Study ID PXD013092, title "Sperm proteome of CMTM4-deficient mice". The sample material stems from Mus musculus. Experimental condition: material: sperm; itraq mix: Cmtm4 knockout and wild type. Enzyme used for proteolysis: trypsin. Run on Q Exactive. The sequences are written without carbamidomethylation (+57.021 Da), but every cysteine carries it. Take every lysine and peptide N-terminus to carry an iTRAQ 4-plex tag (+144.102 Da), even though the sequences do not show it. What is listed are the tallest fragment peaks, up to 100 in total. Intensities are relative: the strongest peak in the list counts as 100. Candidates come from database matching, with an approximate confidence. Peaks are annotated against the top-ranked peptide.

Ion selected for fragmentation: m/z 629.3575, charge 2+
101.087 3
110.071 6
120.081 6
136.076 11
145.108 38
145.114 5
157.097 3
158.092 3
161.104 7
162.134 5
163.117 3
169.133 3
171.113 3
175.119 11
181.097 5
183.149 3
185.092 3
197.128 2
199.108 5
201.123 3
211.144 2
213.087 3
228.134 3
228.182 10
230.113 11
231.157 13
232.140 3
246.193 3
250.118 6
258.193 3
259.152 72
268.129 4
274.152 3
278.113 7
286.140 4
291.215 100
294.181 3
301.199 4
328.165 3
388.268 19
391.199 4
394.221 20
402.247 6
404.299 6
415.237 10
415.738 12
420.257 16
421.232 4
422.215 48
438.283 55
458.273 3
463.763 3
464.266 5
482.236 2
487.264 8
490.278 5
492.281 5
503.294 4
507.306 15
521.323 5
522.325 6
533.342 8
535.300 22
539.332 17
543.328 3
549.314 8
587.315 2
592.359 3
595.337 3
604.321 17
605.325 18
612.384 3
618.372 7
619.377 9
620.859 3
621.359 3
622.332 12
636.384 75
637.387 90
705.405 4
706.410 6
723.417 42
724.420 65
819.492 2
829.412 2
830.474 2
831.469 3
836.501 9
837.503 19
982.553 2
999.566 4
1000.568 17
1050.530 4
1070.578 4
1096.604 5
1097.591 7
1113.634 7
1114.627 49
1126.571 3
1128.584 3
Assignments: 120.081 [imm. F] | 136.076 [imm. Y] | 145.108 [intact tag] | 157.097 [internal-SP-CO] | 171.113 [internal-PT-CO] | 181.097 [internal-PT-H2O] | 185.092 [internal-SP] | 199.108 [internal-PT] | 201.123 [internal-LS] | 231.157 [a1] | 259.152 [b1] | 268.129 [internal-SPT-H2O] | 286.140 [internal-SPT] | 291.215 [y1] | 394.221 [a2] | 422.215 [b2] | 438.283 [y2] | 507.306 [a3] | 521.323 [y3-H2O] | 535.300 [b3] | 539.332 [y3] | 604.321 [b4-H2O] | 618.372 [y4-H2O] | 622.332 [b4] | 636.384 [y4] | 705.405 [y5-H2O] | 723.417 [y5] | 836.501 [y6] | 999.566 [y7]
Possible sequences: {"NYLSPTFK": "99%"}
Chemical formula: C54[13C]6H92N12[15N]2O15
Error: -0.3 ppm
Backbone bonds with an ion: 7 of 7
Neutral mass: 1256.700 Da